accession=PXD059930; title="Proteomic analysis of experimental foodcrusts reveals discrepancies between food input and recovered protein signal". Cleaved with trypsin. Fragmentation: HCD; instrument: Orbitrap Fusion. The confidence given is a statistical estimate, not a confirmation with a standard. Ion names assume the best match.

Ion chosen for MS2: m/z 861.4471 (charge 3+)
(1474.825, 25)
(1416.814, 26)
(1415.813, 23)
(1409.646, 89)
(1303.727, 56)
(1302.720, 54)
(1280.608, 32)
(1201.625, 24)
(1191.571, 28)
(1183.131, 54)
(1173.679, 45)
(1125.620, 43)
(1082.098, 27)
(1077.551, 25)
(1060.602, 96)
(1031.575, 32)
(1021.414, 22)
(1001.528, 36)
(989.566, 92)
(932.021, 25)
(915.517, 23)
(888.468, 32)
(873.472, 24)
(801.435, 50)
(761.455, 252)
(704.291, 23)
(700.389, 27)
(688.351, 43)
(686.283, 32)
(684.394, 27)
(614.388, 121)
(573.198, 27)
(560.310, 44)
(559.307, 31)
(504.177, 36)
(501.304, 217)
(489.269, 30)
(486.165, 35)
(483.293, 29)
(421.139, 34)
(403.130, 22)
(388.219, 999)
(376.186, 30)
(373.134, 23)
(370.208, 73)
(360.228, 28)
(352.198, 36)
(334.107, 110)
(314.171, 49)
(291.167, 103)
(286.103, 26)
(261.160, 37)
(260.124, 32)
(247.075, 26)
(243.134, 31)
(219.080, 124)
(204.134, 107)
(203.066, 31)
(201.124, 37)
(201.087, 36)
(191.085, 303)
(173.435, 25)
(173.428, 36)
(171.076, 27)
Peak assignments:
191.085,a_2
201.087,internal AE
201.124,internal SL
203.066,internal DS
204.134,y_2
219.080,b_2
243.134,internal LE
247.075,internal MD
261.160,internal FL
291.167,y_3
314.171,internal ELA
334.107,b_3
360.228,internal VFL
370.208,y_4-H2O
376.186,internal EVF
388.219,y_4
403.130,b_4-H2O
421.139,b_4
483.293,y_5-H2O
489.269,internal EVFL
501.304,y_5
504.177,b_5-H2O
614.388,y_6
704.291,b_7-H2O
761.455,y_7
989.566,y_9
1021.414,b_10-H2O
1060.602,y_10
1173.679,y_11
1280.608,b_12
1302.720,y_12
1303.727,y_12 iso1
1409.646,b_13
1415.813,y_13
1416.814,y_13 iso1
Top candidate: SMDSTSLTSEKLELAEVFLLPSGK, probability 0.99
Modifications: none | Chemical formula: C113H188N26O40S | Cleavages seen: 14 of 23